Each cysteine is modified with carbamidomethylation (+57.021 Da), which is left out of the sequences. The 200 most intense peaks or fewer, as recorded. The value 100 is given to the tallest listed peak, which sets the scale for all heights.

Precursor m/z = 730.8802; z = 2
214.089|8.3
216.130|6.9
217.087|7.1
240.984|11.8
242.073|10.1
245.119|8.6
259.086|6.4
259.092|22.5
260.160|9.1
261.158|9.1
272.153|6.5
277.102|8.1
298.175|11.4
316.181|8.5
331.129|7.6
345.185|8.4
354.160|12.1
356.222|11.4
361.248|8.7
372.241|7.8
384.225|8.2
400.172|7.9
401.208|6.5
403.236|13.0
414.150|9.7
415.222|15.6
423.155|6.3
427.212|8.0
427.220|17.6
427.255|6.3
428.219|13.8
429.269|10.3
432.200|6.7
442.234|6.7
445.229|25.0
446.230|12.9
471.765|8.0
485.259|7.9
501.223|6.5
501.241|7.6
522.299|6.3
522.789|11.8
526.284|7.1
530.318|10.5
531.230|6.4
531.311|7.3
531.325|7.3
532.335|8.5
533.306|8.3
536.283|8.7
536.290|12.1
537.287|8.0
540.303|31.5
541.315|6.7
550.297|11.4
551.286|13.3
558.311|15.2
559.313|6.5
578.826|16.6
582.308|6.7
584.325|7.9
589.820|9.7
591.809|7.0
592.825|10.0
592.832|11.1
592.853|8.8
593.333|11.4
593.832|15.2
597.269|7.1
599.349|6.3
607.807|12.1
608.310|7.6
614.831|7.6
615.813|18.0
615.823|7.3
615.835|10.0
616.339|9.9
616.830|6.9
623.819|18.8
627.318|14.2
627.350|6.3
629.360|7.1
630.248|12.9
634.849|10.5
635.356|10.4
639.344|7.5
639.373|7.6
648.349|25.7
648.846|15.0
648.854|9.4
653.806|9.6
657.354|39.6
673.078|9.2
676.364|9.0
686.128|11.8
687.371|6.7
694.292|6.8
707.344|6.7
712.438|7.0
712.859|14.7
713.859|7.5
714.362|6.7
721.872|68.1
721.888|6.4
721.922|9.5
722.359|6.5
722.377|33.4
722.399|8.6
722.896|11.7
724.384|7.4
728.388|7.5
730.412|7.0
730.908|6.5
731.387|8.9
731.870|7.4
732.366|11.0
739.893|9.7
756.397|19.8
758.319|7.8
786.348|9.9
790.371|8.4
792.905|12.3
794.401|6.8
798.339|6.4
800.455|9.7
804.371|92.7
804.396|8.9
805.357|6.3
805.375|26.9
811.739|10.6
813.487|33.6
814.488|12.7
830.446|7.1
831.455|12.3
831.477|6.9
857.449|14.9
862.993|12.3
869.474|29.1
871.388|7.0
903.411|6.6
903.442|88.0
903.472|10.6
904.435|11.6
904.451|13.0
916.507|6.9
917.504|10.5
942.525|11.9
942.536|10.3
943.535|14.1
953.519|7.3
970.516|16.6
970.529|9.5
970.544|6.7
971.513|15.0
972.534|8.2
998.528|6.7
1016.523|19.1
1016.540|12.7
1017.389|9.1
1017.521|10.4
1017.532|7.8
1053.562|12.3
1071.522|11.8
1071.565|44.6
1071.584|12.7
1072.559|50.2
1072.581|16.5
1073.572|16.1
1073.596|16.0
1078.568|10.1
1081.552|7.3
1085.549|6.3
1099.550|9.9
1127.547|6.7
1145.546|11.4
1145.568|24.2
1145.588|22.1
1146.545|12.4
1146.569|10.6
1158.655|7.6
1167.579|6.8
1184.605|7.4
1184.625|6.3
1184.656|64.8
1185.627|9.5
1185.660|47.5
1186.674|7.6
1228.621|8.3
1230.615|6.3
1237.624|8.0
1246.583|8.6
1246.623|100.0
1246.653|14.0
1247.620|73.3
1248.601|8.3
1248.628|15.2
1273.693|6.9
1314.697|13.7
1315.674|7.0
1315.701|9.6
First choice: TLTELVREELEE [near certain]
Calculated mass: 1459.7406 Da | Precursor error: +3.6 ppm | Intensity explained: 47% | Cleavages seen: 10 of 11 | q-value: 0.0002 | Residues whose order the peaks leave open: T1-L2
Identified fragments: 277.102 y(2) +EE, 804.371 y(6), 903.442 y(7) +V, 1016.523 y(8) +L, 1145.568 y(9) +E, 1246.623 y(10) +T, 623.819 y(10)²⁺, 316.181 b(3) +TLT, 445.229 b(4) +E, 558.311 b(5) +L, 813.487 b(7) +VR, 942.525 b(8) +E, 471.765 b(8)²⁺, 1071.565 b(9) +E, 536.290 b(9)²⁺, 1184.656 b(10) +L, 592.832 b(10)²⁺, 657.354 b(11)²⁺ +E, 259.092 y(2)-H2O, 501.223 y(4)-H2O, 786.348 y(6)-H2O, 998.528 y(8)-H2O, 1127.547 y(9)-H2O, 1228.621 y(10)-H2O, 298.175 b(3)-H2O, 427.220 b(4)-H2O, 540.303 b(5)-H2O, 639.373 b(6)-H2O, 1053.562 b(9)-H2O, 584.325 b(10)-NH3²⁺, 648.349 b(11)-H2O²⁺, 530.318 a(5), 721.872 p-H2O²⁺, 722.359 p-NH3²⁺, 446.230 b(4) 13C, 531.325 a(5) 13C, 559.313 b(5) 13C, 593.333 b(10)²⁺ 13C, 593.832 b(10)²⁺ 13C2, 648.846 b(11)-H2O²⁺ 13C, 648.854 b(11)-H2O²⁺ 13C, 805.375 y(6) 13C, 814.488 b(7) 13C, 904.451 y(7) 13C, 943.535 b(8) 13C, 1017.521 y(8) 13C, 1072.559 b(9) 13C, 1073.572 b(9) 13C2, 1146.569 y(9) 13C, 1185.660 b(10) 13C, 1247.620 y(10) 13C, 1248.628 y(10) 13C2

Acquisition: Sample: Candidatus Lokiarchaeum ossiferum. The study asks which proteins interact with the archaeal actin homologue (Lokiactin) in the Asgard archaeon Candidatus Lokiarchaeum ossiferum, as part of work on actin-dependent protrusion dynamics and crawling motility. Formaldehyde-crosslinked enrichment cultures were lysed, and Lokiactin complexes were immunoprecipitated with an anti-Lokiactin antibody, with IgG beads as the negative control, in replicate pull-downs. The sample: material: formaldehyde-crosslinked cell lysate; treatment: anti-Lokiactin antibody pull-down; extract: immunoprecipitation, on-bead digest. Proteolysis was carried out with trypsin. Note that the instrument was timsTOF HT.